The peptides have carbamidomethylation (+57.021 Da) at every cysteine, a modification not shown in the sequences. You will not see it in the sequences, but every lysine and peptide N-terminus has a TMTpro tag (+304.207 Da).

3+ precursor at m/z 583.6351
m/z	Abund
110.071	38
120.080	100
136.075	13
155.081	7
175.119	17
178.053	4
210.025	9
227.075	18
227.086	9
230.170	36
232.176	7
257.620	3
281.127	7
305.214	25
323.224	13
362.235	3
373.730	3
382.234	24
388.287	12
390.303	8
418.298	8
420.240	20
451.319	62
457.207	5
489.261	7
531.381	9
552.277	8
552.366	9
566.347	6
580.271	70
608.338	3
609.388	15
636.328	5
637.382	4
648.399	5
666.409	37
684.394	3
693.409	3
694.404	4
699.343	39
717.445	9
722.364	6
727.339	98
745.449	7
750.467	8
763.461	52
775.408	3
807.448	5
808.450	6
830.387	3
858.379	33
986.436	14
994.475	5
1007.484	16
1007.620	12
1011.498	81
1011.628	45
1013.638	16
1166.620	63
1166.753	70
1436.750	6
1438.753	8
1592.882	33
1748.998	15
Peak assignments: 451.319 (y1), 552.366 (y2), 609.388 (y3), 666.409 (y4), 763.461 (y5), 382.234 (y5++), 420.240 (b1), 580.271 (b2), 727.339 (b3), 858.379 (b4), 986.436 (b5), 648.399 (y4-H2O), 745.449 (y5-H2O), 552.277 (a2), 699.343 (a3), 830.387 (a4), 155.081 (int PG), 120.080 (imm. F), 305.214 (cleaved tag)
Suggested sequence: DCFMQPGGTK, probability 99%
PTMs: only the fixed ones
Elemental formula: C63[13C]14H123N15[15N]4O22S2
Theoretical neutral mass: 1747.8883 Da
Mass error: -2.7 ppm
Cleavages seen: 9 of 9
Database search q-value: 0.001
Protein's organism: Rattus norvegicus

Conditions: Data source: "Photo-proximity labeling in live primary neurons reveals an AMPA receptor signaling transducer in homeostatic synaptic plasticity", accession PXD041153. organism=Rattus norvegicus. Conditions of this sample: material: primary neurons. Protein cleavage by trypsin. For these measurements the instrument was Orbitrap Exploris 480. The peak lists were processed by MaxQuant, which moves fragments of known charge to their 1+ m/z.